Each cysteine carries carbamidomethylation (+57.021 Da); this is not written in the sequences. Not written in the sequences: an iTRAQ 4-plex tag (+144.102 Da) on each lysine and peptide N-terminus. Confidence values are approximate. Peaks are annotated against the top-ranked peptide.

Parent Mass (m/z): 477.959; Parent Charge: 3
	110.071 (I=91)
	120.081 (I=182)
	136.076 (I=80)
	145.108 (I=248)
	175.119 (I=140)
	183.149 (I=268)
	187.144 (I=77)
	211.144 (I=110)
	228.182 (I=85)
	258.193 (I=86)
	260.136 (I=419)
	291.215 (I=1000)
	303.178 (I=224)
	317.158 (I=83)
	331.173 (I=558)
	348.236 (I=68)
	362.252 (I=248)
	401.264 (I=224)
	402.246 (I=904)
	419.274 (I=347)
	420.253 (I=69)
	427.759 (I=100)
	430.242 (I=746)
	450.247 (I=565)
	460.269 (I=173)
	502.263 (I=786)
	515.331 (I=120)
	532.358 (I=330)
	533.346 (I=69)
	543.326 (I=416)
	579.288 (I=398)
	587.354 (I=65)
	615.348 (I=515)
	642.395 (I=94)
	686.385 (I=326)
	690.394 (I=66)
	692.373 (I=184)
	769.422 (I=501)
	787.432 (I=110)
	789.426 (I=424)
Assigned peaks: 291.215 -> y1 +K | 419.274 -> y2 +Q | 532.358 -> y3 +I | 258.193 -> b1 +L | 502.263 -> b3 +ED | 615.348 -> b4 +L | 686.385 -> b5 +A | 787.432 -> b6 +T | 401.264 -> y2-H2O | 402.246 -> y2-NH3 | 515.331 -> y3-NH3 | 769.422 -> b6-H2O | 587.354 -> a4 | 145.108 -> intact tag
Top hit: LEDLATLIQK (99%)
Modifications: only the fixed ones; Chemical formula: C59[13C]6H114N14[15N]2O19; Explained intensity: 48%; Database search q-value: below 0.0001; Protein match: Unconventional myosin-Ib (Myo1b, P46735); Taxon: Mus musculus; Stretches of unproven order: E2-D3

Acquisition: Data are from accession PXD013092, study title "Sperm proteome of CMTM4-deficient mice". The analysed material came from Mus musculus. The proteins underwent trypsin digestion. Mass spectrometer used: Q Exactive.